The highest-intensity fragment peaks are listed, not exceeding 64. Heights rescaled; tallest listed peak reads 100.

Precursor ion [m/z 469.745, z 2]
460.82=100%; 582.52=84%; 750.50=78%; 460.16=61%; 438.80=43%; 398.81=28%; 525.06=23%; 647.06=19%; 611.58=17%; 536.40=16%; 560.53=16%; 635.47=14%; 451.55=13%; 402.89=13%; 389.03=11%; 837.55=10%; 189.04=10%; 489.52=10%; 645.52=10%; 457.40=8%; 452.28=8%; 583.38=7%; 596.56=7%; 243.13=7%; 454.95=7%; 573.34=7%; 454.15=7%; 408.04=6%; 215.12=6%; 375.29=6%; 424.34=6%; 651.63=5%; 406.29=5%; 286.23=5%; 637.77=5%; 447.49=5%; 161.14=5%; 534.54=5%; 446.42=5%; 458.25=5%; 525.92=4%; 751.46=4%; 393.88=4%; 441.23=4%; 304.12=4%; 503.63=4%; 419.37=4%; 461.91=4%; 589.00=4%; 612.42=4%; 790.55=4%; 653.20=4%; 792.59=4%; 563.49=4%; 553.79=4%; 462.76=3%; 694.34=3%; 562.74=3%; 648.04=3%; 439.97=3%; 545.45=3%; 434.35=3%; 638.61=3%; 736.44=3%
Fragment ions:
| m/z | ion |
|---|---|
| 536.40 | y4 |
| 635.47 | y5 |
| 750.50 | y6 |
| 837.55 | y7 |
| 189.04 | b2 |
| 304.12 | b3 |
| 792.59 | b7 |
| 286.23 | b3-H2O |
| 645.52 | b6-H2O |
| 161.14 | a2 |
| 375.29 | a4 |
| 460.82 | p-H2O^2 |
| 751.46 | y6 M+1 |
Matches:
- TSDVFLEK	99%
Modifications: none; Formula: C42H67N9O15; Calculated mass: 937.4757 Da; Intensity explained: 34%; Bonds covered: 5 of 7; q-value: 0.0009; Source protein: HPr-like protein Crh (crh, O06976); Position in protein: 30-37; Organism: Bacillus subtilis; Observed mass: 937.475 Da

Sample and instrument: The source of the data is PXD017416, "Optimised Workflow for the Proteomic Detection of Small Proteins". Sampled organism(s): Bacillus subtilis subsp. subtilis str. 168. The sample: strain: 168 trp+; material: cells (intracellular proteins); extract: Lys-C digest; method: LTQ Orbitrap Elite, CID. Acquired with CID fragmentation. Low-resolution MS/MS; allow 0.5 m/z on fragment masses.